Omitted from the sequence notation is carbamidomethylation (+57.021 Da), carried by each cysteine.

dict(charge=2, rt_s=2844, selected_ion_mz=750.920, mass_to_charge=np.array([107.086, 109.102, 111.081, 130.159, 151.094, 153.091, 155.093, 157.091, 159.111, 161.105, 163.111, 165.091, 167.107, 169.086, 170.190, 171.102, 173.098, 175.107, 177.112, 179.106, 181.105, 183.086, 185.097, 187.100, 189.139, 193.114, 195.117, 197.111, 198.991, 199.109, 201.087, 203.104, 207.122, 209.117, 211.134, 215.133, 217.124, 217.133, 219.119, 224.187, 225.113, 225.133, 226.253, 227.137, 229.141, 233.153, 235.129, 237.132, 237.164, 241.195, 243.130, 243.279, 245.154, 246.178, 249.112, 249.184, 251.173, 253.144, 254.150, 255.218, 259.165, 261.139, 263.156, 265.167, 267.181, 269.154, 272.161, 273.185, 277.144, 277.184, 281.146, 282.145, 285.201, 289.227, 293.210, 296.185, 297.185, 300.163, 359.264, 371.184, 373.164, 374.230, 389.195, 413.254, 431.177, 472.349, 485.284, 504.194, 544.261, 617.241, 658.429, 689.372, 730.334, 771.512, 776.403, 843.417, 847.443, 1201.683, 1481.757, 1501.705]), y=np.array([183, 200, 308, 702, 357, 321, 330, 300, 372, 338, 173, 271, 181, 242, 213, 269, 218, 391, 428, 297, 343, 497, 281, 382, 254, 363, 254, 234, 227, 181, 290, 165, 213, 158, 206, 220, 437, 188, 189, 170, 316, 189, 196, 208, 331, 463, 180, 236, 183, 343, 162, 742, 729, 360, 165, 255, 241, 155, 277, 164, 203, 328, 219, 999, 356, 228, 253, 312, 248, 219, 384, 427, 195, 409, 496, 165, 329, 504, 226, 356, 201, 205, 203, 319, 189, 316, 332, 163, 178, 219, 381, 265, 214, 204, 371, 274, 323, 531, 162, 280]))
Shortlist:
1. (ac)-ASVSDDLIWLLVK (prob. 90%)
Mods: acetylation on the N-terminus | Elemental formula: C70H113N15O21 | Monoisotopic mass: 1499.8235 Da | Explained intensity: 11% | Backbone bonds with an ion: 7 of 12 | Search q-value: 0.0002 | Protein: Ribosomal eL28/Mak16 domain-containing protein (LOC112294478, A0A2K1J3W5) | Position in protein: 2-14 | Neutral mass: 1499.825 Da
Interpreted peaks:
  201.087 b2
  272.161 a3
  282.145 b3-H2O
  359.264 y3
  472.349 y4
  617.241 b6
  658.429 y5
  771.512 y6
  843.417 b8
  1201.683 y10

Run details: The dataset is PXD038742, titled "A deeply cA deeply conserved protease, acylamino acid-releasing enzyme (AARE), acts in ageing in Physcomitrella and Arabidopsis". The sample: organism: Physcomitrella patens. For digestion, trypsin was used. Note that the instrument was Q Exactive.